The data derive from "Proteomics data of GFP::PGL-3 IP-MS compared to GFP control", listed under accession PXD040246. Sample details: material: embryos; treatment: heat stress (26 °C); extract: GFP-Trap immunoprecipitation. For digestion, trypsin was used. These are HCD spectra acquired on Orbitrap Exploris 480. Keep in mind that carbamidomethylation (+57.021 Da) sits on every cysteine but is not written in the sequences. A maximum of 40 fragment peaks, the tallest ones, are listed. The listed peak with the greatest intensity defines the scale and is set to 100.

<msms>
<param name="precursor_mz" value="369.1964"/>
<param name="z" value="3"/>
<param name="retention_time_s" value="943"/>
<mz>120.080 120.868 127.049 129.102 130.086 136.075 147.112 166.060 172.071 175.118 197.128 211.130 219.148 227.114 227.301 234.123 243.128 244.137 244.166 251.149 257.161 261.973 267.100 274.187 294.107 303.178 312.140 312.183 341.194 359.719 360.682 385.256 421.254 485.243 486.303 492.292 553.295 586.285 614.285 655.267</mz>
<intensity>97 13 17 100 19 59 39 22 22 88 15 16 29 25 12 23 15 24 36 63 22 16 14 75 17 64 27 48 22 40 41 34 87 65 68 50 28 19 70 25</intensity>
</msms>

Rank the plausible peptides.
#1 SRPSGEAFVR (confidence 99%)

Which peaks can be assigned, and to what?
175.118: y(1), 274.187: y(2), 421.254: y(3), 211.130: y(3)++, 492.292: y(4), 244.137: b(2), 341.194: b(3), 485.243: b(5), 243.128: b(5)++, 614.285: b(6), 257.161: y(2)-NH3, 227.114: b(2)-NH3, 234.123: b(5)-H2O++, 120.080: immonium F

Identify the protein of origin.
RRM domain-containing protein (hrpf-2, Q8MXR2), residues 197 to 206.